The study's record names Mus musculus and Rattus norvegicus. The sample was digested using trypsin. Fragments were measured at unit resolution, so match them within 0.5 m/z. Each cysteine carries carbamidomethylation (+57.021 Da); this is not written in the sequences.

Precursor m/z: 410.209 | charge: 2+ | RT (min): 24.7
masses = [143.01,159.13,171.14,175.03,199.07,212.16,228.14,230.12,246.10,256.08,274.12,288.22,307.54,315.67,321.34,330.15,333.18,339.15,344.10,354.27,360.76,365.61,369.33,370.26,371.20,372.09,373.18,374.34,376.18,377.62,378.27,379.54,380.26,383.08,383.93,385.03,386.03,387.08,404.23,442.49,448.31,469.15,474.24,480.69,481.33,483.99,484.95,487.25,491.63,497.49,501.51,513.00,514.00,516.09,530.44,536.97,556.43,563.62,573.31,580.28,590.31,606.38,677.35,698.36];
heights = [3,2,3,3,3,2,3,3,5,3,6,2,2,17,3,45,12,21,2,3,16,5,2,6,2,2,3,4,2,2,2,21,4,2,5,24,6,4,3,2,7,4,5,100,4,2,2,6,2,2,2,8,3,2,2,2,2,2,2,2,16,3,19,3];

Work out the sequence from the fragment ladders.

The precursor is at m/z 410.209, its charge is 2+, and its neutral mass is 818.403 Da.

y ions in order from the C-terminus, measured from water plus a proton (19.018):
y1 175.03: +156.01 = R
y2 246.10: +71.07 = A
y3 333.18: +87.08 = S
y4 404.23: +71.05 = A
y5 590.31: +186.08 = W
y6 677.35: +87.04 = S
From: last y ion; to: whole peptide (MH+); difference: 142.06 = maybe A + A

For the b series, read from the N-terminus and start from a proton (1.007):
b2 143.01: +142.00 = maybe A + A
b3 230.12: +87.11 = S
b5 487.25: +257.13 = a gap (could be A + W, or C(+57.02) + P, or E + K/Q, or R + T, in either order)
The gap from the last b ion to the whole peptide (MH+, less water) is 314.15, which corresponds to a gap (could be K/Q + W, in either order)

Together the steps give [142.00]SWASAR, with each open stretch written as its mass.

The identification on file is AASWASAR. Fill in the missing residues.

AA weighs 142.074, for the gap of 142.00.
Calculated mass 818.404 Da; observed 818.403 Da.

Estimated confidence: firm, 99%
Fragment assignments: 330.15 = y6-H2O++, 339.15 = y6++, 677.35 = y6, 590.31 = y5, 333.18 = y3, 487.25 = b5, 246.10 = y2, 469.15 = b5-H2O, 175.03 = y1, 230.12 = b3, 404.23 = y4, 143.01 = b2, 228.14 = y2-H2O, 159.13 = imm W